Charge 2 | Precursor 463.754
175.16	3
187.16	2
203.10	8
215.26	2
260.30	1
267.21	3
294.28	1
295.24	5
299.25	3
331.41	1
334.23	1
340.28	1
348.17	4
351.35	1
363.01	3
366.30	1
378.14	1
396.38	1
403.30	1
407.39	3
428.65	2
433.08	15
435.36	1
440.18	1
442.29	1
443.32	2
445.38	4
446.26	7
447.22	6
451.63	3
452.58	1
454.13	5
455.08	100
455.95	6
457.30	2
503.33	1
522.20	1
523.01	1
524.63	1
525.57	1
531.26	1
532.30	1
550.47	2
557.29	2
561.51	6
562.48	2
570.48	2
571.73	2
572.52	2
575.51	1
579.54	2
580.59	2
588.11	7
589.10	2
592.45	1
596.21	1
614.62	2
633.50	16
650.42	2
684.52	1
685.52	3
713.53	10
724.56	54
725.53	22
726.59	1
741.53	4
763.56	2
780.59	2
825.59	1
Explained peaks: 561.51 -> y5 | 724.56 -> y6 | 363.01 -> y6^2 | 203.10 -> b2 | 780.59 -> b7 | 445.38 -> y4-17 | 348.17 -> b3-18 | 175.16 -> a2 | 455.08 -> prec-18^2 | 562.48 -> y5+i | 725.53 -> y6+i
Proposed sequence: TTYVMAIK, probability 99%
PTMs: none | Share of listed intensity explained: 57% | Backbone bonds with an ion: 3 of 7 | From protein: Sedoheptulose-1,7-bisphosphatase, chloroplastic (SELMODRAFT_105333, D8RQS9) | Species: Selaginella moellendorffii

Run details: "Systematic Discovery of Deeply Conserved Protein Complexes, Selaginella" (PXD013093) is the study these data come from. The sample material stems from Selaginella moellendorffii. Recorded for this sample: run type: fraction series; material: green tissue; extract: native protein extract, size exclusion chromatography; fraction: SEC fraction 23. The digest was prepared with trypsin. The spectra were recorded on Orbitrap Fusion Lumos. Fragment masses are of low resolution, good to about 0.5 m/z.